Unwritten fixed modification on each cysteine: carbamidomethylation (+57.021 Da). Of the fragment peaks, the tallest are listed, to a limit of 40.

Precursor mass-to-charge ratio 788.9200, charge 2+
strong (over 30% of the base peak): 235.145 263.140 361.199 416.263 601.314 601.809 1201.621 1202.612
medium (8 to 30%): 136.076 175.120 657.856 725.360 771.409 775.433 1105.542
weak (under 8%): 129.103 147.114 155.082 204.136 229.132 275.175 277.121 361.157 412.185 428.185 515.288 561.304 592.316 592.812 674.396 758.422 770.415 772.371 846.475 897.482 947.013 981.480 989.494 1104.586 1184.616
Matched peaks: 129.103 = y1-H2O, 136.076 = imm Y, 147.114 = y1, 204.136 = y2, 235.145 = a2, 263.140 = b2, 275.175 = y3, 561.304 = y6, 592.316 = y13-H2O++, 592.812 = y13-NH3++, 601.314 = y13++, 657.856 = y14++, 674.396 = y7, 758.422 = y8-NH3, 775.433 = y8, 846.475 = y9, 1104.586 = y12, 1184.616 = y13-NH3, 1201.621 = y13
Interpretation: VYIPGSNATLTNAAGK
Match confidence: 0.99
Runners-up: nothing close
Precursor mass error: -0.1 ppm; Explained intensity: 41%; Observed mass: 1575.825 Da; Order not shown by the fragments: V1-Y2, G5-N7, T11-A13

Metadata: The sample comes from Homo sapiens. Ions fragmented via HCD.